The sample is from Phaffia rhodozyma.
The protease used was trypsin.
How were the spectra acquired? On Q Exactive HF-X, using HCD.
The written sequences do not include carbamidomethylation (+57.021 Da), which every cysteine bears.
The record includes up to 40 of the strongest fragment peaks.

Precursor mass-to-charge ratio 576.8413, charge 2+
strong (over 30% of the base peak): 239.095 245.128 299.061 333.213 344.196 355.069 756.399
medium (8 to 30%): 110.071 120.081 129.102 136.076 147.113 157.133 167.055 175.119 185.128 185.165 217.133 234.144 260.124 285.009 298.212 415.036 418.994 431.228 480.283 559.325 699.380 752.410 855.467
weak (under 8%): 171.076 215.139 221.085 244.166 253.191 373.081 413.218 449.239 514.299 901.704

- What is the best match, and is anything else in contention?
  ALIVGGGAPEIR (0.99)

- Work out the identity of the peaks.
  a2	157.13
y1	175.12
b2	185.13
b3	298.21
y4	514.30
y7	699.38
y8	756.40
y9	855.47

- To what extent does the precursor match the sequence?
  The expected m/z is 576.8404, making the error +1.6 ppm.

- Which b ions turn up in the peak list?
  b2 and b3.